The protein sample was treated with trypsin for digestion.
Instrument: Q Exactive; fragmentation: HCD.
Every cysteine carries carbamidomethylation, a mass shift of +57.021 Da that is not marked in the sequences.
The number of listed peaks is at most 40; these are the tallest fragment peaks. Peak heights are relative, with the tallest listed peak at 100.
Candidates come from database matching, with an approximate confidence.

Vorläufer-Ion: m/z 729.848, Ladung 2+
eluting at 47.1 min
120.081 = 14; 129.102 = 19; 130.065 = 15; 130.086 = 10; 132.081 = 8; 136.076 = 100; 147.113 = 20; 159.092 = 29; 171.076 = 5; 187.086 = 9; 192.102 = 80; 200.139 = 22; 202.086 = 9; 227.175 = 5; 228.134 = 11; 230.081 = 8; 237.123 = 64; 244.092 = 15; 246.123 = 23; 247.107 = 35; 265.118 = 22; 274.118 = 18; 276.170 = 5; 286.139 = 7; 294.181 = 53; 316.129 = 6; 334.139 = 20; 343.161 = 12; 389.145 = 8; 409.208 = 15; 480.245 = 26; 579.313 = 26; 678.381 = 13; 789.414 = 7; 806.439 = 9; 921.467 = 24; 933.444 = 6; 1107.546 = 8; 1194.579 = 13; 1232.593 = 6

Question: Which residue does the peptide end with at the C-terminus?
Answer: Lysine, K.

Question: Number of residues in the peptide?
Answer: Residues: 12.

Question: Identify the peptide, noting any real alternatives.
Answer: YTSWDQVVADFK
Estimated probability: 99%

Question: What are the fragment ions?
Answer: 120.081 (F immonium); 129.102 (y1-H2O+); 130.086 (y1-NH3+); 136.076 (Y immonium); 147.113 (y1+); 159.092 (W immonium); 200.139 (int(QV-CO)); 228.134 (int(QV)); 237.123 (a2+); 244.092 (int(DQ)); 246.123 (int(SW-CO)); 247.107 (b2-H2O+); 265.118 (b2+); 274.118 (int(SW)); 276.170 (y2-H2O+); 286.139 (int(VAD)); 294.181 (y2+); 334.139 (b3-H2O+); 343.161 (int(DQV)); 389.145 (int(SWD)); 409.208 (y3+); 480.245 (y4+); 579.313 (y5+); 678.381 (y6+); 789.414 (y7-NH3+); 806.439 (y7+); 921.467 (y8+); 1107.546 (y9+); 1194.579 (y10+)

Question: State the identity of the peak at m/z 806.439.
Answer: m/z 806.439 is y7+: the last 7 residues (QVVADFK), charge 1+.